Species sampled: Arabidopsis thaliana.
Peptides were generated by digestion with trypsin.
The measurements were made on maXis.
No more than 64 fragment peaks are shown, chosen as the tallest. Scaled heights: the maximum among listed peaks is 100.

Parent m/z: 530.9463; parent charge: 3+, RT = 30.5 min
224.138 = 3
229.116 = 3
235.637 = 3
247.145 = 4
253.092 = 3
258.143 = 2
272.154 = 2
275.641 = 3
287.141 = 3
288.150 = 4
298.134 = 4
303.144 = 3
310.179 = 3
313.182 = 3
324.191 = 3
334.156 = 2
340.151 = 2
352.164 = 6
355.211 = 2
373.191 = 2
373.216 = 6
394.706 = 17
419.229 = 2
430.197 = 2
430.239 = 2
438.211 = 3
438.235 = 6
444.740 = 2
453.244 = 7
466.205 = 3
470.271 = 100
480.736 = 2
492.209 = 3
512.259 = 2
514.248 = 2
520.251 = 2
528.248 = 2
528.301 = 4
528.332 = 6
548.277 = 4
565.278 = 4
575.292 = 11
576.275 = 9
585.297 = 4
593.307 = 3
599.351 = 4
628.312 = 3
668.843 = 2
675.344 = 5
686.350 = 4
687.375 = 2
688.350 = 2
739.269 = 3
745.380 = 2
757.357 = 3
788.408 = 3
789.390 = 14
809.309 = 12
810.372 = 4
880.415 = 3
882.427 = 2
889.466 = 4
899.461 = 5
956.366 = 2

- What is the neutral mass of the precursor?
  The neutral mass is 1589.817 Da, from (m/z − 1.00728) × 3.

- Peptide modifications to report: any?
  Nope.

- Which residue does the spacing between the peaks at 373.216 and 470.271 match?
  Observed 97.055, residue mass 97.053, matched to proline (P).

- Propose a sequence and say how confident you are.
  1. QLVDHVNVTDPPTR [0.99]

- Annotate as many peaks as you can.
  224.138 is b2-H2O, 235.637 is y4++, 253.092 is int DH, 288.150 is b5-H2O++, 324.191 is b3-NH3, 355.211 is y3-H2O, 373.216 is y3, 394.706 is b7-H2O++, 438.235 is b4-H2O, 444.740 is b8-NH3++, 453.244 is b8++, 466.205 is int DHVN, 470.271 is y4, 575.292 is b5-H2O, 576.275 is b5-NH3, 585.297 is y5, 593.307 is b5, 675.344 is y12++, 686.350 is y6, 788.408 is b7-H2O, 789.390 is b7-NH3, 882.427 is y8-NH3, 899.461 is y8

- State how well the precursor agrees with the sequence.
  The deviation from the calculated m/z of 530.9460 is +0.6 ppm.

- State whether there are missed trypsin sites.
  No.

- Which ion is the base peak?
  The peak at m/z 470.271 is assigned to y4, which represents the last 4 residues (PPTR), charge 1+.

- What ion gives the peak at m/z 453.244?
  m/z 453.244 represents b8++, namely the first 8 residues (QLVDHVNV), charge 2+.